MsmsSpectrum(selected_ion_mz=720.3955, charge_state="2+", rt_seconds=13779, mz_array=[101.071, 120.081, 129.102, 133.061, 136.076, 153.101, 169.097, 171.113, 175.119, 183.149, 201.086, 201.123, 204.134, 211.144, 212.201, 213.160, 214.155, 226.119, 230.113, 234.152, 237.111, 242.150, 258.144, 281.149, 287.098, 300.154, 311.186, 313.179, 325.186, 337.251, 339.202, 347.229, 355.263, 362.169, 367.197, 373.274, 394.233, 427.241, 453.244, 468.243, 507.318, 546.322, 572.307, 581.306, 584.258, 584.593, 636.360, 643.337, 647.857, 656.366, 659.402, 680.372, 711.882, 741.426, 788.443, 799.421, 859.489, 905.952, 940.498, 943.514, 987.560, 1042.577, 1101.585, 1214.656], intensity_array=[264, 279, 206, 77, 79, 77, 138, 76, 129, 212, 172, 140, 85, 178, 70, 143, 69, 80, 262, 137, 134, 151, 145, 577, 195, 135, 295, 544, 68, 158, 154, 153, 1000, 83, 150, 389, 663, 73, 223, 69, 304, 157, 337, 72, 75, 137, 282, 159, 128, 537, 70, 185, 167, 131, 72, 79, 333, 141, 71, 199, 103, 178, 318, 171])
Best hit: [+57.0215]-APLNQAEIQASIK
How sure: 90%
Alternatives: none in contention
Molecular formula: C62H106N18O21 | Calculated mass: 1438.7780 Da | Order not shown by the fragments: Q9-A10, S11-K13
Peak annotations: 101.07 -> a1, 129.10 -> y1-H2O, 226.12 -> b2, 325.19 -> int. PLN, 339.20 -> b3, 347.23 -> y3, 453.24 -> b4, 546.32 -> y5, 581.31 -> b5, 647.86 -> y12-NH3²⁺, 656.37 -> y12²⁺, 659.40 -> y6, 711.88 -> precursor-NH3²⁺, 788.44 -> y7, 859.49 -> y8, 987.56 -> y9, 1101.59 -> y10, 1214.66 -> y11

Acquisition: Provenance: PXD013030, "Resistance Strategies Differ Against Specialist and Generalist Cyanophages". Sample conditions: organism: Synechococcus; treatment: cyanophage infection. Proteins were digested with trypsin. Instrument: Q Exactive; fragmentation: HCD.